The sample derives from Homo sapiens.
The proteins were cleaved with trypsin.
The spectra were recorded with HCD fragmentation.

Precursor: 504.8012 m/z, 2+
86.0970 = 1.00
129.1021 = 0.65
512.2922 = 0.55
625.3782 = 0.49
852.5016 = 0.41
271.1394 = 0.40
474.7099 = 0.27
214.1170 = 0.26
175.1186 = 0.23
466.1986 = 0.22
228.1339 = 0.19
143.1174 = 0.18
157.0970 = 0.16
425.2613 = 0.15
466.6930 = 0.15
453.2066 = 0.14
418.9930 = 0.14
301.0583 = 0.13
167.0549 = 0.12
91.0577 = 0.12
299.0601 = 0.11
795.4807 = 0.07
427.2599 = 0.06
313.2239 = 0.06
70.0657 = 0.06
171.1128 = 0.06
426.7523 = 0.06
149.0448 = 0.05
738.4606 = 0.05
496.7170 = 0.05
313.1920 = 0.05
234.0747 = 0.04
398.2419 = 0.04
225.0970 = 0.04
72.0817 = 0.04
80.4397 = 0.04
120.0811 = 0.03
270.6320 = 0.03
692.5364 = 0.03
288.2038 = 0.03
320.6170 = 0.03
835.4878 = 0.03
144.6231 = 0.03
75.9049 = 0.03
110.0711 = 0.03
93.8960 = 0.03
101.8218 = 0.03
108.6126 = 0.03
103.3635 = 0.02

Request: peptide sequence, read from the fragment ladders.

For the precursor at m/z 504.8012 in charge state 2+, the neutral mass is 1007.588 Da.

y series, C-terminal end first, starting from the mass of water plus a proton (19.018):
y1 175.1186: +156.1008 = R
y2 288.2038: +113.0852 = L/I
y3 425.2613: +137.0575 = H
y4 512.2922: +87.0309 = S
y5 625.3782: +113.0860 = L/I
y6 738.4606: +113.0824 = L/I
y7 795.4807: +57.0201 = G
y8 852.5016: +57.0209 = G
Mass difference, last y ion to MH+: 156.09 = a mass that would fit R, or G + V

From the N-terminus, the b series, with one proton (1.007) as its origin:
b 157.0970: +156.0897 = a mass that would fit R, or G + V
b 214.1170: +57.0200 = G
b 271.1394: +57.0224 = G

Sequence with mass gaps: {156.0897}GGLLSHLR. L is written for L/I.

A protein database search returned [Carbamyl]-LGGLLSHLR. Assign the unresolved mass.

- [Carbamyl]-L: calculated 156.090, observed 156.0897
Calculated mass 1007.588 Da; observed 1007.588 Da.

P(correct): 99%
Annotated peaks: 86.0970 Imm-L/I; 110.0711 Imm-H; 129.1021 a1; 143.1174 int(GL-28); 157.0970 b1; 171.1128 int(GL); 175.1186 y1; 214.1170 b2; 225.0970 int(SH); 228.1339 int(GGL); 271.1394 b3; 288.2038 y2; 313.1920 y5^2; 398.2419 y7^2; 425.2613 y3; 426.7523 y8^2; 512.2922 y4; 625.3782 y5; 738.4606 y6; 795.4807 y7; 852.5016 y8